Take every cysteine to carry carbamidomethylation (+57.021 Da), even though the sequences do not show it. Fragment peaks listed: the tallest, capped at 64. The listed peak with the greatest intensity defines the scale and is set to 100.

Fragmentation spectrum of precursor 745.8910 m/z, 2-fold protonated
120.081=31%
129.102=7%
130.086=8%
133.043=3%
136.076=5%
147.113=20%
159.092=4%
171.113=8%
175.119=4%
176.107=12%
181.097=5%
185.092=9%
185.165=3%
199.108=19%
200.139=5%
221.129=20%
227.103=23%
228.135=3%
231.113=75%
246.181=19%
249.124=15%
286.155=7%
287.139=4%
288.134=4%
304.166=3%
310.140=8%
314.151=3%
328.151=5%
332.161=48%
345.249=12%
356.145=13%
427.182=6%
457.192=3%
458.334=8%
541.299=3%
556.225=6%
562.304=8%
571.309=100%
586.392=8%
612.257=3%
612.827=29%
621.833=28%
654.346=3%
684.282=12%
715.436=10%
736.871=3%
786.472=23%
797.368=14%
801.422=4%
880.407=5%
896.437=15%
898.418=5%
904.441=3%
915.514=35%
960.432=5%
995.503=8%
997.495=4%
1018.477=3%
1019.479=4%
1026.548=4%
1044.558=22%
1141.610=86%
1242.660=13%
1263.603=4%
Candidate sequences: {"FTTPEEAEQIVVK": "high"}
Modified residues: none
Precursor error: +0.7 ppm
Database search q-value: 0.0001
Source protein: Cation or drug efflux system protein (slr0369, Q55584)
Species: Synechocystis sp.
Residues whose order the peaks leave open: F1-T2
Identified fragments:
immonium F	120.081
y1-H2O+	129.102
y1-NH3+	130.086
y1+	147.113
int(TP-CO)	171.113
int(TP-H2O)	181.097
int(TP)	199.108
a2+	221.129
int(PE)	227.103
b2-H2O+	231.113
y2+	246.181
b2+	249.124
int(TPE-H2O)	310.140
int(TPE)	328.151
b3-H2O+	332.161
y3+	345.249
int(PEE)	356.145
int(PEEA)	427.182
int(TPEE)	457.192
y4+	458.334
int(PEEAE)	556.225
y10-H2O++	562.304
y10++	571.309
y5+	586.392
y11-H2O++	612.827
y11++	621.833
int(PEEAEQ)	684.282
y6+	715.436
y7+	786.472
y8+	915.514
y9-H2O+	1026.548
y9+	1044.558
y10+	1141.610
y11+	1242.660

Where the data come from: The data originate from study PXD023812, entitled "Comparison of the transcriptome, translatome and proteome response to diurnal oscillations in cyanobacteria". In terms of species, the sample is from Synechocystis sp. PCC 6803 substr. GT-I. Sample conditions: strain: PCC 6803 substrain GT-I; material: cells; medium: BG-11; setting: turbidostat photobioreactor, artificial day-night light regime, 7% CO2. Proteins were cut into peptides with trypsin. Spectra from Q Exactive HF, fragmentation method HCD.